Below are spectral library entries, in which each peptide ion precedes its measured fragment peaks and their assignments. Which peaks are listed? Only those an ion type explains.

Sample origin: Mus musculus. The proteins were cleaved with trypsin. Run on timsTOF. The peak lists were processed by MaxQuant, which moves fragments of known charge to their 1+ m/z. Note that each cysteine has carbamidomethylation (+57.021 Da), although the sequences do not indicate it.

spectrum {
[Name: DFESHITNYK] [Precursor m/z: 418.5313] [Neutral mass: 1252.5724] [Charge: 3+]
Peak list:
88.040 / 14% "a1", 102.055 / 18% "Imm-E", 110.072 / 33% "Imm-H", 120.081 / 100% "Imm-F", 129.102 / 81% "y1-18",
130.086 / 38% "y1-17", 136.076 / 59% "Imm-Y", 147.113 / 43% "y1", 235.107 / 43% "a2", 263.139 / 24% "y4(2+)",
310.175 / 10% "y2", 525.267 / 11% "y4", 638.352 / 9% "y5", 862.442 / 10% "y7", 973.472 / 11% "y8-18"
}
Assignment confidence: high